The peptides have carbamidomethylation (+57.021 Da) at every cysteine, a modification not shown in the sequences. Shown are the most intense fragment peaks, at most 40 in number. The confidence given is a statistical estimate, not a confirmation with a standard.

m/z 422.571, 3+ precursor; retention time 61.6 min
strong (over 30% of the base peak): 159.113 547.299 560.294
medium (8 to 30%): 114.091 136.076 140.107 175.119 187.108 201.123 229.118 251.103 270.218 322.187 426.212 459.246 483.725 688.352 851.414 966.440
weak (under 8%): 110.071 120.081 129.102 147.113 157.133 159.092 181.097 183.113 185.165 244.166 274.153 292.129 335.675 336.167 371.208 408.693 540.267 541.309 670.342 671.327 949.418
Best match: unknown
Measured neutral mass: 1264.691 Da

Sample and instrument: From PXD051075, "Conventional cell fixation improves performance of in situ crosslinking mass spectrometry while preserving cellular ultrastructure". The study's record names Escherichia coli and Homo sapiens. Conditions of this sample: strain: A549; material: cells; treatment: 4% formaldehyde fixation; dose: 1 mM labeling reagent; time: 30 min labeling; medium: Ham's F-12K with 10% FBS. Enzyme: trypsin. Tandem mass spectra were obtained on Orbitrap Eclipse by means of HCD fragmentation.